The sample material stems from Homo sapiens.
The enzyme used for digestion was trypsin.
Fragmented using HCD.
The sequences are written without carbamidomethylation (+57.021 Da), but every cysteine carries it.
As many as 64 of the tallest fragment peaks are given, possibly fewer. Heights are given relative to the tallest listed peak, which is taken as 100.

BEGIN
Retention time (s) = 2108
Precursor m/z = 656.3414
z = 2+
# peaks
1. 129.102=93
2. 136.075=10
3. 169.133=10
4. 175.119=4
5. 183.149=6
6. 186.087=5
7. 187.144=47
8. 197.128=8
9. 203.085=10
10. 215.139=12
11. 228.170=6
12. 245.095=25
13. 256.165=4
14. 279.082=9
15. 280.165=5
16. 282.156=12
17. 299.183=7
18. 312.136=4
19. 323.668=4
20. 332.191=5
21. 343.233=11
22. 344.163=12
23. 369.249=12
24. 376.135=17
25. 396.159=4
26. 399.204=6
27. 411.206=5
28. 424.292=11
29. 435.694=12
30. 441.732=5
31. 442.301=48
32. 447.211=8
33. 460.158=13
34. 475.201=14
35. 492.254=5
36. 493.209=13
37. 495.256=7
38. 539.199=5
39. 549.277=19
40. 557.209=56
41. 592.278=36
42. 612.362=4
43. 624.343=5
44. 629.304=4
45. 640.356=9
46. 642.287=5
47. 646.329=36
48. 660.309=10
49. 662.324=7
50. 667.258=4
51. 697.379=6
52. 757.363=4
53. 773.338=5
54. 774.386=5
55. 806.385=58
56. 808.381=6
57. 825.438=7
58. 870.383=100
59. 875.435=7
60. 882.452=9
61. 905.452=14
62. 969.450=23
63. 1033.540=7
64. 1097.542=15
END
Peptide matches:
  TIKVPMM(ox)YGAGK | fairly confident, 85%
  TIKVPM(ox)MYGAGK | doubtful, 10%
The fragments leave the site open.
Monoisotopic mass: 1310.6727 Da
Error: -3.4 ppm
Matched intensity: 59%
Protein: Protein Z-dependent protease inhibitor (SERPINA10, Q9UK55)
Protein positions: 263-274
Organism: Homo sapiens
Order taken from the database: T1-I2, G9-K12
Assignments for the leading candidate: 332.191 is y4; 495.256 is y5 +Y; 642.287 is y6 +M(ox); 773.338 is y7 +M; 870.383 is y8 +P; 435.694 is y8²⁺; 969.450 is y9 +V; 1097.542 is y10 +K; 549.277 is y10²⁺; 215.139 is b2 +TI; 343.233 is b3 +K; 442.301 is b4 +V; 129.102 is y1-H2O; 806.385 is y8-CH4SO; 905.452 is y9-CH4SO; 1033.540 is y10-CH4SO; 197.128 is b2-H2O; 424.292 is b4-H2O; 187.144 is a2; 624.343 is p-CH4SO²⁺; 186.087 is internal GAG; 376.135 is internal PMM(ox); 475.201 is internal VPMM(ox); 539.199 is internal PMM(ox)Y; 667.258 is internal PMM(ox)YGA; 136.075 is imm(Y)